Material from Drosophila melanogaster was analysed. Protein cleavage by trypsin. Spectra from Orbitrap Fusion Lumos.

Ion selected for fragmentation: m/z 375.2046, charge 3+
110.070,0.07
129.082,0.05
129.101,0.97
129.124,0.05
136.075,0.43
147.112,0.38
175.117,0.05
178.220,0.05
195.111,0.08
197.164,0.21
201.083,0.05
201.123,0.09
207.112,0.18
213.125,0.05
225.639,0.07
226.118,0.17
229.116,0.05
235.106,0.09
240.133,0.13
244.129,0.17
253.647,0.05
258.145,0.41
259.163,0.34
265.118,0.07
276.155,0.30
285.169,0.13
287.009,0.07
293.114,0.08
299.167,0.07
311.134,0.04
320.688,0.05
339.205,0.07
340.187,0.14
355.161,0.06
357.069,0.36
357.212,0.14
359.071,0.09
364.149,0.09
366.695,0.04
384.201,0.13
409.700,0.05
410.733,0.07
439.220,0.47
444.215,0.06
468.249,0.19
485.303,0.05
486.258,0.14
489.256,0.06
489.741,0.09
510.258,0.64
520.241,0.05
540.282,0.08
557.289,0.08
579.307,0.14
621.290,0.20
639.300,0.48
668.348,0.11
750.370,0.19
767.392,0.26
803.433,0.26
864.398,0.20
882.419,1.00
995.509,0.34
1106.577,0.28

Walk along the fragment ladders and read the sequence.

Precursor m/z 375.2046, charge 3+, neutral mass 1122.592 Da.

y series, read from the C-terminus, beginning at water plus a proton (19.018):
y1 147.112: +128.094 = K
y2 276.155: +129.043 = E
y3 439.220: +163.065 = Y
y4 510.258: +71.038 = A
y5 639.300: +129.042 = E
y6 767.392: +128.092 = K
y7 882.419: +115.027 = D
y8 995.509: +113.090 = L/I
Going from the last y ion to the whole peptide (MH+): 128.09 = K

We read the b series from the N-terminus, starting from a proton (1.007):
b(n) 357.212: +356.205 = an unassigned stretch
b(n) 485.303: +128.091 = K

The spectrum is assigned to KIDKEAYEK, calculated mass 1122.592 Da. The mass differences alone cannot distinguish L from I.

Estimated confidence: 99%
Peak labels: 129.101 [y1-H2O] | 136.075 [imm. Y] | 147.112 [y1] | 201.123 [internal-ID-CO] | 207.112 [internal-AY-CO] | 229.116 [internal-ID] | 235.106 [internal-AY] | 244.129 [internal-DK] | 258.145 [y2-H2O] | 265.118 [internal-YE-CO] | 276.155 [y2] | 293.114 [internal-YE] | 299.167 [b5-NH3++] | 339.205 [b3-H2O] | 340.187 [b3-NH3] | 357.212 [b3] | 364.149 [internal-EAY] | 384.201 [y6++] | 439.220 [y3] | 485.303 [b4] | 486.258 [internal-IDKE] | 489.256 [b8++] | 489.741 [y8-NH3++] | 510.258 [y4] | 621.290 [y5-H2O] | 639.300 [y5] | 750.370 [y6-NH3] | 767.392 [y6] | 864.398 [y7-H2O] | 882.419 [y7] | 995.509 [y8]